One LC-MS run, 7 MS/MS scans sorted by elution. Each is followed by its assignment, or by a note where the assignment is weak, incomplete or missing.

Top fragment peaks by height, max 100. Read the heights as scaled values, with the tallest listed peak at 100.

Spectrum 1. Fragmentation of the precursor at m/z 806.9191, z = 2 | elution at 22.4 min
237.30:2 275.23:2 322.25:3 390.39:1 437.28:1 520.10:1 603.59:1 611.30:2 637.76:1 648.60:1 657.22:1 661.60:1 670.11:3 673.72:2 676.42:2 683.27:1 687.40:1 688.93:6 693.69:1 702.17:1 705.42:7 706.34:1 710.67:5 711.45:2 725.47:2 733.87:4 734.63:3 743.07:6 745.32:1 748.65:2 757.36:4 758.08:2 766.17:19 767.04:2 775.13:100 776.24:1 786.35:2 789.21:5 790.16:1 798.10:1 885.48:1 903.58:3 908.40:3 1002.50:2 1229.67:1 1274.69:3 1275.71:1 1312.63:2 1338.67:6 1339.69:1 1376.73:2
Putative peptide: VHM[+15.9949]NLVVVGHVDAGK with a sodium ion in place of a proton (+21.982 Da); the site is not settled (prob. 0.90)
Ion assignments:
- 275.23: y3+
- 670.11: b12++
- 688.93: y13++
- 705.42: y7+
- 706.34: y7+ isotope
- 733.87: b14++
- 757.36: y14++
- 786.35: y8-H2O+
- 903.58: y9+
- 908.40: b8+
- 1002.50: y10+
- 1338.67: b12+
- 1339.69: b12+ isotope

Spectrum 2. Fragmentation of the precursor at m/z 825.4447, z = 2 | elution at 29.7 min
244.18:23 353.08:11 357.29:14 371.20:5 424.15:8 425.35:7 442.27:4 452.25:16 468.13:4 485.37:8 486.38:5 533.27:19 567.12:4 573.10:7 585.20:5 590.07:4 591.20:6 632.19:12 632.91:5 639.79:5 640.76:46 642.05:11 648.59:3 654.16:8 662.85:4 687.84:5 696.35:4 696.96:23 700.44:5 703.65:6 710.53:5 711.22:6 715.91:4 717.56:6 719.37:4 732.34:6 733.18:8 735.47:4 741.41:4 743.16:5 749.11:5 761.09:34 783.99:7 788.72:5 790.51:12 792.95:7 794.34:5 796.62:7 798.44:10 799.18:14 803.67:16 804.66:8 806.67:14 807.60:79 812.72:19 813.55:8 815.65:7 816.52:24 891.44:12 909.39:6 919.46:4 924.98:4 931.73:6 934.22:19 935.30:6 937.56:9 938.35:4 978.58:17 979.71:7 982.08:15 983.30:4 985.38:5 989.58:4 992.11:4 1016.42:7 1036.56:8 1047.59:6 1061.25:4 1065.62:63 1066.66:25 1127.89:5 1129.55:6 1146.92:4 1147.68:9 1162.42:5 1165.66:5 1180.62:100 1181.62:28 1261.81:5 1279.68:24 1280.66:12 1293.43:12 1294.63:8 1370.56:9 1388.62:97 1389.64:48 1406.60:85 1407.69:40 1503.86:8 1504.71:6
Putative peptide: unassigned

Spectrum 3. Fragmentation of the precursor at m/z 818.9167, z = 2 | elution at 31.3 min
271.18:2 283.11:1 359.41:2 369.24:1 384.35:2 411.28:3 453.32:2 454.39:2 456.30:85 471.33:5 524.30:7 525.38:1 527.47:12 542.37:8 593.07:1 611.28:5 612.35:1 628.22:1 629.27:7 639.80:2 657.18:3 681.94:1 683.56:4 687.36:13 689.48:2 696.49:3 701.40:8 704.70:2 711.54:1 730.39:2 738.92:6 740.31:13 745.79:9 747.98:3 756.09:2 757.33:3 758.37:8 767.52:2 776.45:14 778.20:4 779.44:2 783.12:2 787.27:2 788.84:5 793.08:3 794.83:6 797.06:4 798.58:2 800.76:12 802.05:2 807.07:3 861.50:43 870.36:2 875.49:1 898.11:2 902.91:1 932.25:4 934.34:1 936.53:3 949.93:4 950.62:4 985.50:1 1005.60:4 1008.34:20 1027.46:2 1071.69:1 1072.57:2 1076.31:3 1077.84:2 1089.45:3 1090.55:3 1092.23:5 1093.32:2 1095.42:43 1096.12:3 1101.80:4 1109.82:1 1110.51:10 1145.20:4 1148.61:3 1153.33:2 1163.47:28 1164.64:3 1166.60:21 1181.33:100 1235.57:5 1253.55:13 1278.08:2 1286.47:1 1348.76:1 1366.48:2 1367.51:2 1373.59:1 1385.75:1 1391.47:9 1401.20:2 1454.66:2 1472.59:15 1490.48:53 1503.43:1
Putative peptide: AAQLSASFC[+57.0215]C[+71.0371]APLVK (prob. 0.90)
Monoisotopic mass: 1635.8113 Da
Intensity explained: 72%
Cleavages seen: 11 of 14
Ion assignments:
- 453.32: b5-H2O+
- 454.39: b5-NH3+
- 456.30: y4+
- 471.33: b5+
- 524.30: b6-H2O+
- 527.47: y5+
- 542.37: b6+
- 611.28: b7-H2O+
- 629.27: b7+
- 701.40: y6+
- 747.98: y13++
- 758.37: b8-H2O+
- 776.45: b8+
- 861.50: y7+
- 936.53: b9+
- 1008.34: y8+
- 1095.42: y9+
- 1110.51: b10+
- 1148.61: y10-H2O+
- 1163.47: b11-H2O+
- 1164.64: b11-H2O+ isotope
- 1166.60: y10+
- 1181.33: b11+
- 1235.57: y11-H2O+
- 1253.55: y11+
- 1391.47: b13+
- 1472.59: b14-H2O+
- 1490.48: b14+

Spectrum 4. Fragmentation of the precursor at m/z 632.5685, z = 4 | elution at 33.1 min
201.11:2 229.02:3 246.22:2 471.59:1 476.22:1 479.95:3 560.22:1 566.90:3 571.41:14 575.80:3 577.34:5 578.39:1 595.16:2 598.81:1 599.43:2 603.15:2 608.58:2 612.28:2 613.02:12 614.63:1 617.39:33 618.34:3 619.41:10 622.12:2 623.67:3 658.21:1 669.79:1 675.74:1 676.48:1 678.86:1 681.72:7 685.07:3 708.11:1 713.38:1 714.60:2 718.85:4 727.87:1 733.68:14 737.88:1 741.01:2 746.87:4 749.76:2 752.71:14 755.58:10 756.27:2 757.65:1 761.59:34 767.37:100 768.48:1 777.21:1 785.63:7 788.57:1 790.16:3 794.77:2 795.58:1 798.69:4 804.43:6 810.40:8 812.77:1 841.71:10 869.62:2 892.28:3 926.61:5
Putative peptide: VETGVMKPGDVVTFAPANVTTEVK and a calcium ion in place of two protons (+37.947 Da), position not fixed by the fragments (prob. 0.90)
Ion assignments:
- 479.95: y9++
- 577.34: y5+
- 578.39: y5+ isotope
- 617.39: b6+
- 618.34: b6+ isotope
- 733.68: y21+++
- 767.37: y22+++
- 785.63: b15++
- 810.40: y23+++
- 869.62: b17++
- 892.28: y17++
- 926.61: b18++

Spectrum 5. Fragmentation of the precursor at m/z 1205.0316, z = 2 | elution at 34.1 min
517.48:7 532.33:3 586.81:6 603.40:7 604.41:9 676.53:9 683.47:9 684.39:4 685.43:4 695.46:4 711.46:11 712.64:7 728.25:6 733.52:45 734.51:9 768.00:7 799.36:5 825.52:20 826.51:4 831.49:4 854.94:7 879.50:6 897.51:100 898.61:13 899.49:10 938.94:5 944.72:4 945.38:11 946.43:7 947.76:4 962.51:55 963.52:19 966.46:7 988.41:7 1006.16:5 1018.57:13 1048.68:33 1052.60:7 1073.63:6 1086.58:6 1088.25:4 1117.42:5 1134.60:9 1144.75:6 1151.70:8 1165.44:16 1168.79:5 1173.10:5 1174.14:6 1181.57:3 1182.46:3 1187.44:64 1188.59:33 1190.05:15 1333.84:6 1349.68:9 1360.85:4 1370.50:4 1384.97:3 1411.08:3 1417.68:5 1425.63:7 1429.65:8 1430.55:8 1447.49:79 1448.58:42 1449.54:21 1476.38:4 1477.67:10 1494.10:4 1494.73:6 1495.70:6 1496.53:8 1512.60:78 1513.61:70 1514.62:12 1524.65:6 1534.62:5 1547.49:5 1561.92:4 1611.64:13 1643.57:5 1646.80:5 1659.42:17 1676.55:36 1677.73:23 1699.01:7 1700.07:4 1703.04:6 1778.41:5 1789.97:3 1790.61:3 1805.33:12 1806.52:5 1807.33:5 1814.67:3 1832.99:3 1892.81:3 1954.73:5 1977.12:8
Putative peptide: ALEFVEADSGFGSDNDESLASAR with a sodium ion in place of a proton (+21.982 Da) (unlocalised) (prob. 0.90)
Ion assignments:
- 517.48: y5+
- 604.41: y6+
- 683.47: a6+
- 711.46: b6+
- 712.64: b6+ isotope
- 733.52: y7+
- 734.51: y7+ isotope
- 831.49: y8-NH3+
- 879.50: b8-H2O+
- 897.51: b8+
- 898.61: b8+ isotope
- 945.38: y9-NH3+
- 946.43: y9-NH3+ isotope
- 962.51: y9+
- 963.52: y9+ isotope
- 966.46: b9-H2O+
- 1425.63: y14+
- 1429.65: b14-H2O+
- 1447.49: b14+
- 1448.58: b14+ isotope
- 1494.73: y15-H2O+
- 1512.60: y15+
- 1513.61: y15+ isotope
- 1676.55: b16+
- 1677.73: b16+ isotope
- 1892.81: b18+

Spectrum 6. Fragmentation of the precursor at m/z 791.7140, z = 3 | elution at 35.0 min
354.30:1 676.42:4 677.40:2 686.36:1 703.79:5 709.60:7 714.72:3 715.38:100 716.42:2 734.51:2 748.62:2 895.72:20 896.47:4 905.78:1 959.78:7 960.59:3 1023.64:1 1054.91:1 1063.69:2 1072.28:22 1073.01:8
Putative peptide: MVPQKPMC[+57.0215]VEVFNDYAPLGR + a sodium ion in place of a proton (+21.982 Da) (site open) (prob. 0.40)
Ion assignments:
- 676.42: y6+
- 715.38: y18+++
- 895.72: y15++
- 959.78: y16++
- 1072.28: y18++

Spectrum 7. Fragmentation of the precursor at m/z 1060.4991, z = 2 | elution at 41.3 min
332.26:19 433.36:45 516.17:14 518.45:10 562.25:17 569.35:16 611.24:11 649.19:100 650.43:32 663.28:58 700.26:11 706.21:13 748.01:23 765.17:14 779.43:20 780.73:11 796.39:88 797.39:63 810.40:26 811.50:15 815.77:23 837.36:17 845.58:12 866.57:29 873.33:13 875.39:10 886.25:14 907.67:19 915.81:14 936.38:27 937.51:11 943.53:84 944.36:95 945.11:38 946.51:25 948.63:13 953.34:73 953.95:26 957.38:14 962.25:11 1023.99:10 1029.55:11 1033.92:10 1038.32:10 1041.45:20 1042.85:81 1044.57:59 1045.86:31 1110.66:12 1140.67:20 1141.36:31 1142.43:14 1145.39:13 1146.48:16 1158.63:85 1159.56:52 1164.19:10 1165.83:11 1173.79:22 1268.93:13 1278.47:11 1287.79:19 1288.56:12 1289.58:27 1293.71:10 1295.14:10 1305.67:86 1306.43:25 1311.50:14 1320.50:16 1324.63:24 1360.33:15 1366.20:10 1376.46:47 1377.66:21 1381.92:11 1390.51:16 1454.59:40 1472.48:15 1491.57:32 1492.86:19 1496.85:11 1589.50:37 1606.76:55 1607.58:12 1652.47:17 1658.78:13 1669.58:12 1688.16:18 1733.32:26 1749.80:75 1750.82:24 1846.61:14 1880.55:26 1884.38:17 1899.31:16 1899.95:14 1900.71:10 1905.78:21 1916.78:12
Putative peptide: TIGVE[+14.0157]DDAFNTFFSETGAGK (prob. 0.85)
Monoisotopic mass: 2118.9746 Da
Intensity explained: 39%
Cleavages seen: 14 of 19
Ion assignments:
- 332.26: y4+
- 433.36: y5+
- 562.25: y6+
- 649.19: y7+
- 779.43: y8-NH3+
- 796.39: y8+
- 875.39: y16++
- 943.53: y9+
- 953.34: y18++
- 1044.57: y10+
- 1158.63: y11+
- 1159.56: y11+ isotope
- 1305.67: y12+
- 1324.63: b12+
- 1491.57: y14+
- 1606.76: y15+
- 1607.58: y15+ isotope
- 1749.80: y16+
- 1750.82: y16+ isotope
- 1899.95: b18-NH3+
- 1905.78: y18+
- 1916.78: b18+

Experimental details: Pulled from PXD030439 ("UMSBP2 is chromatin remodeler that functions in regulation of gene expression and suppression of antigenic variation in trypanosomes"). Sample from Trypanosoma brucei. Cell lysate passed over TbUMSBP2 affinity column; high-salt eluates separated by SDS-PAGE, bands excised and trypsin-digested; peptides analysed by LC-MS/MS on LTQ Orbitrap. Sample details: material: cell lysate; treatment: affinity pull-down with TbUMSBP2 bait; extract: high-salt eluate, SDS-PAGE gel band, tryptic digest. Enzyme used for proteolysis: trypsin. Which instrument and fragmentation? LTQ Orbitrap and CID. Low-resolution MS/MS; allow 0.5 m/z on fragment masses.